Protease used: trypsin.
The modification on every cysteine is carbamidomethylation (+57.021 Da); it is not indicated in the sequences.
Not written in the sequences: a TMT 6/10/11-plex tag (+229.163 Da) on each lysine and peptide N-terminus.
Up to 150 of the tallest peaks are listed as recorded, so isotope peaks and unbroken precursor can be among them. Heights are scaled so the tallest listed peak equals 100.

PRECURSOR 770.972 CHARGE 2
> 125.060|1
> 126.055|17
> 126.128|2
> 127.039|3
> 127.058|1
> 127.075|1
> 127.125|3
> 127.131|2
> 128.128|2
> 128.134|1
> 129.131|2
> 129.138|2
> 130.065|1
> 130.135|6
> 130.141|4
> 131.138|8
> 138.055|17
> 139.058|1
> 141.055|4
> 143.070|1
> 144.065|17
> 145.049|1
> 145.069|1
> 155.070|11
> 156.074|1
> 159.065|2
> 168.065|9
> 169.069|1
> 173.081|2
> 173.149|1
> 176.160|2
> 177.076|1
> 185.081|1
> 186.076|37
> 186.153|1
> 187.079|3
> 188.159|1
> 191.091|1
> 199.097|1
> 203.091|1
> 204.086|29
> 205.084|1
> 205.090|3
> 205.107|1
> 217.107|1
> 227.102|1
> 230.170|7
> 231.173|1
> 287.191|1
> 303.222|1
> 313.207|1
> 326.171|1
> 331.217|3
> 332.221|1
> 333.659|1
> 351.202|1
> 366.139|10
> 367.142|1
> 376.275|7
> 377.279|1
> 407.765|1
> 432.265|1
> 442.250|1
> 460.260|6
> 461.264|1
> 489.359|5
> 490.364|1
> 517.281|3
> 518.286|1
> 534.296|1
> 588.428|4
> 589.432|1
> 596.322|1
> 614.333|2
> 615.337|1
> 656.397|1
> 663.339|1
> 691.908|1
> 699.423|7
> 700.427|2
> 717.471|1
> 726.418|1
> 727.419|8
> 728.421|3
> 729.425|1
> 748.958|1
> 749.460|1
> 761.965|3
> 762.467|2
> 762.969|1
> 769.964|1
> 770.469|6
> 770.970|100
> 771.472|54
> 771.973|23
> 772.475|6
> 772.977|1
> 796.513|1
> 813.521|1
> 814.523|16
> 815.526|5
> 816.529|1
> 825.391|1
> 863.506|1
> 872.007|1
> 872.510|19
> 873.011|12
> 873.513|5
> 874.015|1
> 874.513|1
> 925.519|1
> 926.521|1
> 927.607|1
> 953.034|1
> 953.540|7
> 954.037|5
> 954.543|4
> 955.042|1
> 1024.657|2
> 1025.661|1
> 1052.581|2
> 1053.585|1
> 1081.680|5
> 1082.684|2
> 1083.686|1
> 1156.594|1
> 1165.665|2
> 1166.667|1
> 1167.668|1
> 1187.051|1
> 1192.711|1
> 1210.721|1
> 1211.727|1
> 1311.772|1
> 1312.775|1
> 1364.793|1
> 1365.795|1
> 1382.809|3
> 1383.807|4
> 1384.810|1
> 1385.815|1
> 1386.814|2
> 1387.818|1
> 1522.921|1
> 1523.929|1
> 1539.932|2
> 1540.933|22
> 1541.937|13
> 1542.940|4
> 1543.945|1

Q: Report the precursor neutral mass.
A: M = (m/z − 1.00728) × 2 = 1539.929 Da.

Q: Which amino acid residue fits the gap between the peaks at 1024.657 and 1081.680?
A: Gap 57.023: glycine (G), residue mass 57.021.

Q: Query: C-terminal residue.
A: Lysine, i.e. K.

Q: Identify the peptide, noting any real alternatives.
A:
#1 TEGPIPEVLK (prob. 0.99)

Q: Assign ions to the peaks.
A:
precursor^2 770.970
precursor^2 isotope 771.472
precursor^2 2nd isotope 771.973
precursor 1540.933
y(5) 814.523
precursor isotope 1541.937
b(5) 727.419
tag reporter 131.138
y(1) 376.275
a(5) 699.423
whole tag 230.170
b(2) 460.260
tag reporter 130.135
precursor^2 3rd isotope 772.475
y(5) isotope 815.526
y(8) 1081.680
y(2) 489.359
tag reporter 130.141
precursor 2nd isotope 1542.940
y(3) 588.428
b(1) 331.217
b(3) 517.281
precursor-H2O^2 761.965
tag reporter 127.125
b(5) isotope 728.421
tag reporter 128.128
b(9) 1165.665
tag reporter 127.131
tag reporter 129.138
b(8) 1052.581
y(8) isotope 1082.684
a(5) isotope 700.427
tag reporter 126.128
y(7) 1024.657
tag reporter 129.131
b(4) 614.333
precursor-H2O^2 isotope 762.467
y(9) 1210.721
precursor 3rd isotope 1543.945
y(1) isotope 377.279
a(2) 432.265
y(5) 2nd isotope 816.529
b(9) isotope 1166.667
PEV internal 326.171
b(2) isotope 461.264
y(2) isotope 490.364
precursor-H2O^2 2nd isotope 762.969
b(8) isotope 1053.585
y(8) 2nd isotope 1083.686
b(2)-H2O 442.250
y(9) isotope 1211.727
a(1) 303.222
y(3) isotope 589.432
tag reporter 128.134
b(9) 2nd isotope 1167.668
b(3) isotope 518.286
b(5) 2nd isotope 729.425
whole tag isotope 231.173
y(4) 717.471
y(6) 927.607
y(7) isotope 1025.661
y(5)-H2O 796.513
y(9)-H2O 1192.711
y(5)^2 407.765
b(4) isotope 615.337
b(1) isotope 332.221
b(4)-H2O 596.322

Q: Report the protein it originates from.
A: Cathepsin D (CTSD, P07339), residues 63 to 72.

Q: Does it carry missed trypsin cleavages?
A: Missed sites: 0.